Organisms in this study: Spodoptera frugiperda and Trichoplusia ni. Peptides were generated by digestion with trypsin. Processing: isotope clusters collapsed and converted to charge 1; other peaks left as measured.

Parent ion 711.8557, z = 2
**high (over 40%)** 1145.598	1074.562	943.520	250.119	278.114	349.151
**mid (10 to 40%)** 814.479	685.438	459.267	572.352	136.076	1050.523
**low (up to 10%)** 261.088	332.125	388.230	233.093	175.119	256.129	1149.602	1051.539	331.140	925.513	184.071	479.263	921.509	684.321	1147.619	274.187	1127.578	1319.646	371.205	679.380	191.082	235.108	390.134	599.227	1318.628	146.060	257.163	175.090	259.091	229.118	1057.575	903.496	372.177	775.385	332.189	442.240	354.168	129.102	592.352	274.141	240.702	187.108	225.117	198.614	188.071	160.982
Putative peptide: NYAMEELIANVR
Conf.: 99%
Could also be: none
Mods: none
Chemical formula: C61H99N17O20S
Monoisotopic mass: 1421.6973 Da
Cleavages seen: 10 of 11
Neutral mass: 1421.697 Da
Matched peaks:
mz,ion
136.076,imm(Y)
175.119,y1
235.108,YA internal
250.119,a2
257.163,y2-NH3
259.091,EE internal
261.088,b2-NH3
274.187,y2
278.114,b2
331.140,b3-H2O
332.125,b3-NH3
349.151,b3
354.168,EEL-H2O internal
371.205,y3-NH3
372.177,EEL internal
388.230,y3
390.134,MEE internal
442.240,y4-NH3
459.267,y4
572.352,y5
685.438,y6
814.479,y7
925.513,y8-H2O
943.520,y8
1074.562,y9
1127.578,y10-H2O
1145.598,y10